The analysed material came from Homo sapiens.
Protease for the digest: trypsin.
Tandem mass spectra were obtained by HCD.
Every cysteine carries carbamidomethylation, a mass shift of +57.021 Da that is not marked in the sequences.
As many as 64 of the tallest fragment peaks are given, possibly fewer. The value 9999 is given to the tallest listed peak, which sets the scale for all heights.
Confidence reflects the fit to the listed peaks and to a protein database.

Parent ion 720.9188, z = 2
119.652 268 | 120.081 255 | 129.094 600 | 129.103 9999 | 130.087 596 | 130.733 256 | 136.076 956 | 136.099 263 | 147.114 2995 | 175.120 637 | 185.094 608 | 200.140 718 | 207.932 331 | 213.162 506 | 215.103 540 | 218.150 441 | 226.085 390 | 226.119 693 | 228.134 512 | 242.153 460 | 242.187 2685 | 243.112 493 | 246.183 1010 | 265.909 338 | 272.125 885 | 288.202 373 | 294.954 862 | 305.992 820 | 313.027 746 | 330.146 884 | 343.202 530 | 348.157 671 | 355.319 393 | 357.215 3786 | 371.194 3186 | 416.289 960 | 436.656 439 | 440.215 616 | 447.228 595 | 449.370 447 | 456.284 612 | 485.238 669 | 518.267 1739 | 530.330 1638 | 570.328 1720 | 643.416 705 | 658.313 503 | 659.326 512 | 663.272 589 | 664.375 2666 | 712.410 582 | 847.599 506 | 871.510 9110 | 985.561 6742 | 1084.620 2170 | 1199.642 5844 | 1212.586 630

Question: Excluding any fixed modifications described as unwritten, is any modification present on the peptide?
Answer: No modification to report.

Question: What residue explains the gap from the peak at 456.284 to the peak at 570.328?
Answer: Difference 114.044, in line with asparagine (N) (residue mass 114.043).

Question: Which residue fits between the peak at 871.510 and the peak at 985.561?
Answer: Here the gap is 114.051, a match for asparagine (N) with its residue mass of 114.043.

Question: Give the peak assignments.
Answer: y1 +K (147.114); y2 +V (246.183); y4 +GI (416.289); y5 +N (530.330); y6 +I (643.416); y8 +PM (871.510); y9 +N (985.561); y10 +V (1084.620); y11 +D (1199.642); y12++ +K (664.375); b2 +IK (242.187); b3 +D (357.215); b4 +V (456.284); b5 +N (570.328); y1-H2O (129.103); y1-NH3 (130.087); parent-NH3++ (712.410); int. IN-CO (200.140); int. IV (213.162); int. DV (215.103); int. IN (228.134)

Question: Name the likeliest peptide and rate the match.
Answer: IKDVNPMINGIVK 99%

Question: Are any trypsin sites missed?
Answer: 1, on the C-terminal side of K2.